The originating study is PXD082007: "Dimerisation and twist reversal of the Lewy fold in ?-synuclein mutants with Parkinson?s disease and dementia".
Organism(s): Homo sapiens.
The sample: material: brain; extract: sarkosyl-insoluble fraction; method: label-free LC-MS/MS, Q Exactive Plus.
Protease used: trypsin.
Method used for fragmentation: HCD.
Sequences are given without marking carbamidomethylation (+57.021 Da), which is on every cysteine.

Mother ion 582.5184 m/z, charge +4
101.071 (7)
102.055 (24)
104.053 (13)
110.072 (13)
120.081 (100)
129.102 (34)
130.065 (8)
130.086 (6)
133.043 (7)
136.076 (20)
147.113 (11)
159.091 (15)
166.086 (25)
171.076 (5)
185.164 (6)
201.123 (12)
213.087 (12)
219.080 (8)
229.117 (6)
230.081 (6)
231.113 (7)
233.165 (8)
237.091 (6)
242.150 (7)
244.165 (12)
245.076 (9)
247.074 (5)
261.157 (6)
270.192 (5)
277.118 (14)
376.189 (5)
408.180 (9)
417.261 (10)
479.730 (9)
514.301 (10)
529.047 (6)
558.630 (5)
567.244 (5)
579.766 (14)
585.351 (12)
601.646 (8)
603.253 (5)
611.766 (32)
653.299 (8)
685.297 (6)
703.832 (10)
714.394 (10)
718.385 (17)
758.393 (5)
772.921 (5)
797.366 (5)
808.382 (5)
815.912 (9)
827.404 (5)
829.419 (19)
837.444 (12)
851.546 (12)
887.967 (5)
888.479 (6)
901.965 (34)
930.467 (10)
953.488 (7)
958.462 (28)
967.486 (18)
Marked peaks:
- immonium E, 102.055
- immonium M, 104.053
- immonium H, 110.072
- immonium F, 120.081
- y2-18, 219.080
- y2, 237.091
- b2, 270.192
- y11^3, 408.180
- b3, 417.261
- b8^2, 479.730
- y11-64^2, 579.766
- b5, 585.351
- y11-17^2, 603.253
- y11^2, 611.766
- y12-64^2, 653.299
- y12^2, 685.297
- b6, 714.394
- b7, 829.419
- a8, 930.467
- b8, 958.462
Best candidate: LRFPAEDEFPDLSAHNNHM[Oxidation]A
ID confidence: strong
PTMs: oxidation on M19 | Monoisotopic mass: 2326.0437 Da | Error: +0.3 ppm | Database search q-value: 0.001 | Protein match: Creatine kinase B-type (CKB, P12277) | Precursor neutral mass: 2326.044 Da | Cleavage: one end was not made by the enzyme